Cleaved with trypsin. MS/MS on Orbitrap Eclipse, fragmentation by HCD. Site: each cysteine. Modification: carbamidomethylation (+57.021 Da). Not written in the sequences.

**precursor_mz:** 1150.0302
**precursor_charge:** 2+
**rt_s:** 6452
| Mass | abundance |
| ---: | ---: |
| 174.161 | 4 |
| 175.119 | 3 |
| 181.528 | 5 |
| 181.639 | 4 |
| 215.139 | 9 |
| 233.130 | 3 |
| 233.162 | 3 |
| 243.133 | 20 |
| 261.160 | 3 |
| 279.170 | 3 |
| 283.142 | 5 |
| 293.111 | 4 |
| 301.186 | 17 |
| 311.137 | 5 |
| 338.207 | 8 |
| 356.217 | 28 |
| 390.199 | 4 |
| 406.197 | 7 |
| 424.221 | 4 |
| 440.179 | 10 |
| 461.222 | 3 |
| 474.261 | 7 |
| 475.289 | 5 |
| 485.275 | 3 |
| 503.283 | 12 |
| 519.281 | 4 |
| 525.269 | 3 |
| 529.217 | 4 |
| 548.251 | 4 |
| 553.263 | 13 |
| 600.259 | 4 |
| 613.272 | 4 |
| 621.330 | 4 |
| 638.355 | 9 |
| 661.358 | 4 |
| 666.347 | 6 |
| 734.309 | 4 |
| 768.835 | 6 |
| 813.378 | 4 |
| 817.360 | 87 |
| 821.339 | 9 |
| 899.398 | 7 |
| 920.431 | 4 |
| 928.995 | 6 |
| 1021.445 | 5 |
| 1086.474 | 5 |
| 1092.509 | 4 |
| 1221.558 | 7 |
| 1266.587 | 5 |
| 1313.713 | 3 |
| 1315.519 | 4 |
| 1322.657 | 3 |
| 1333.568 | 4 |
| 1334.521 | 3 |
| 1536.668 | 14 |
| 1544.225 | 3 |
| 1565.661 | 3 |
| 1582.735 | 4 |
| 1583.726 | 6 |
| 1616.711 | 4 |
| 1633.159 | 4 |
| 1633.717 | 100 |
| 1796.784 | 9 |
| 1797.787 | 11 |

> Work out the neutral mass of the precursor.
It is 2298.046 Da, since (m/z − 1.00728) × 2 gives that value.

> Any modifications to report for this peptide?
No modifications to list.

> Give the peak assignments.
301.186 y3, 461.222 y4, 548.251 y5, 734.309 y7, 821.339 y8, 920.431 y9, 1021.445 y10, 1092.509 y11, 1221.558 y12, 1536.668 y15, 768.835 y15^2, 1633.717 y16, 817.360 y16^2, 1796.784 y17, 243.133 b2, 356.217 b3, 503.283 b4, 666.347 b5, 1616.711 y16-NH3, 338.207 b3-H2O, 485.275 b4-H2O, 215.139 a2, 475.289 a4, 638.355 a5, 233.162 internal-LF-CO, 261.160 internal-LF, 283.142 internal-FY-CO, 311.137 internal-FY, 424.221 internal-LFY, 1797.787 y17 13C

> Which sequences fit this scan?
- ELLFYPPSMEATVSGESCPGK (almost certain)

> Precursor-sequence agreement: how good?
The calculated m/z equals 1150.0347; accordingly, the error equals -3.9 ppm.